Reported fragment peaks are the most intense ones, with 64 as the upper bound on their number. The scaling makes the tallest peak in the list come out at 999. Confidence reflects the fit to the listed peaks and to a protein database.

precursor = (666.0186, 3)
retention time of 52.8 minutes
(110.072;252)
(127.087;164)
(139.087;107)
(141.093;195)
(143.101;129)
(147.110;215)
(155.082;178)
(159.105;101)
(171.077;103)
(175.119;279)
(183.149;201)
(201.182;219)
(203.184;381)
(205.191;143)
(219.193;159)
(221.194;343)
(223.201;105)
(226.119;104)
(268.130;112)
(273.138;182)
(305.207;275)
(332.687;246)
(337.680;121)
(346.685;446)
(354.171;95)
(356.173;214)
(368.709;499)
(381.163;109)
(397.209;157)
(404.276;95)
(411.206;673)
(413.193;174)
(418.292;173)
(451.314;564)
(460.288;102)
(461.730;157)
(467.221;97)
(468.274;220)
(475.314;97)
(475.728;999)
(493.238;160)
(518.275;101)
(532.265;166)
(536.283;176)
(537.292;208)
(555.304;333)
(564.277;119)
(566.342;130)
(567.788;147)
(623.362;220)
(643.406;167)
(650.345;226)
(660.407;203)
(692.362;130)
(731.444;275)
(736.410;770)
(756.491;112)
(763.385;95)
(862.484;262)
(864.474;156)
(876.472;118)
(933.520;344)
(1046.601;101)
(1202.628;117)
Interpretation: [iTRAQ8plex]-YSHEEIAMATVTALR
Confidence: 99%
Mods: an iTRAQ 8-plex tag on the N-terminus
Calculated mass: 1995.0402 Da
Matched intensity: 38%
Backbone bonds with an ion: 11 of 14
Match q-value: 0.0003
Measured neutral mass: 1995.034 Da
Residues the ladder does not order: T10-V11, T12-L14
Assignments:
(110.072;252) imm(H)
(127.087;164) unknown
(139.087;107) unknown
(141.093;195) unknown
(143.101;129) unknown
(147.110;215) unknown
(155.082;178) unknown
(159.105;101) unknown
(171.077;103) unknown
(175.119;279) y1
(183.149;201) unknown
(201.182;219) unknown
(203.184;381) unknown
(205.191;143) unknown
(219.193;159) unknown
(221.194;343) unknown
(223.201;105) unknown
(226.119;104) unknown
(268.130;112) unknown
(273.138;182) unknown
(305.207;275) unknown
(332.687;246) unknown
(337.680;121) b3-H2O++
(346.685;446) b3++
(354.171;95) unknown
(356.173;214) unknown
(368.709;499) unknown
(381.163;109) unknown
(397.209;157) unknown
(404.276;95) unknown
(411.206;673) b4++
(413.193;174) unknown
(418.292;173) unknown
(451.314;564) unknown
(460.288;102) y4
(461.730;157) unknown
(467.221;97) unknown
(468.274;220) b1
(475.314;97) unknown
(475.728;999) b5++
(493.238;160) unknown
(518.275;101) unknown
(532.265;166) b6++
(536.283;176) unknown
(537.292;208) b2-H2O
(555.304;333) b2
(564.277;119) unknown
(566.342;130) unknown
(567.788;147) b7++
(623.362;220) unknown
(643.406;167) unknown
(650.345;226) unknown
(660.407;203) y6
(692.362;130) b3
(731.444;275) y7
(736.410;770) unknown
(756.491;112) unknown
(763.385;95) unknown
(862.484;262) y8
(864.474;156) unknown
(876.472;118) unknown
(933.520;344) y9
(1046.601;101) y10
(1202.628;117) unknown

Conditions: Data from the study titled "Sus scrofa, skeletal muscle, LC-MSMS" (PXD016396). Origin (species): Sus scrofa domesticus. Recorded for this sample: run type: fraction series; strain: Duroc x Landrace x Large White crossbred; material: longissimus dorsi skeletal muscle; multiplexed diets: control (1.31% lysine), lysine deficiency (0.83% lysine), lysine rescue, pooled reference; fraction: 8. Proteolysis: trypsin. Setup: Orbitrap Fusion, HCD.